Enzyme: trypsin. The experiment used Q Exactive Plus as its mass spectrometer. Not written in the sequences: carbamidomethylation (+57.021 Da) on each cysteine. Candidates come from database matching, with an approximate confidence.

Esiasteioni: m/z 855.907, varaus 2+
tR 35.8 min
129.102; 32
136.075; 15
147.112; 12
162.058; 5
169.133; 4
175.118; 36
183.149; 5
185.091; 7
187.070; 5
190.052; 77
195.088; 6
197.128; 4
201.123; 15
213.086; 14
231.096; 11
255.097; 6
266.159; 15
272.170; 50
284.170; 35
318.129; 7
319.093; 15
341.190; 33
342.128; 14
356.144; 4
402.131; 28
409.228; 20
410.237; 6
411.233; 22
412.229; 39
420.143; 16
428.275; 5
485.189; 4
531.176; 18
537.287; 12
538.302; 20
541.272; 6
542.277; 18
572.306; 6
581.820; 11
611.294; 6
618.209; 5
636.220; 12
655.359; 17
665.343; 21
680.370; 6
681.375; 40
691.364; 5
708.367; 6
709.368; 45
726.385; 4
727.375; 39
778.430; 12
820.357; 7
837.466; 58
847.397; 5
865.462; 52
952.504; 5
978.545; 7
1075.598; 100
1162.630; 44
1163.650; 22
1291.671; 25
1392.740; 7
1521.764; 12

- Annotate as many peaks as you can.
  - a1, 162.058
- y1, 175.118
- internal-SP, 185.091
- b1, 190.052
- internal-IS, 201.123
- internal-ET-H2O, 213.086
- internal-ET, 231.096
- b2-CH4SO, 255.097
- y2, 272.170
- internal-TES, 318.129
- b2, 319.093
- b3-CH4SO, 356.144
- b3-H2O, 402.131
- y3, 409.228
- b3, 420.143
- b4-CH4SO, 485.189
- b4-H2O, 531.176
- y4, 537.287
- y9 2+, 538.302
- y10 2+, 581.820
- b5-H2O, 618.209
- b5, 636.220
- y5, 665.343
- y6, 778.430
- prec-NH3 2+, 847.397
- y7, 865.462
- y8, 978.545
- y9, 1075.598
- y10, 1162.630
- y11, 1291.671
- y13, 1521.764

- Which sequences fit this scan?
  * [Acetyl]-M[Oxidation]ETESPISLQQHPR (confidence 0.99)

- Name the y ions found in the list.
  y1, y2, y3, y4, y5, y6, y7, y8, y9, y10, y11 and y13.

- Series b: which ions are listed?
  b1, b2, b3 and b5.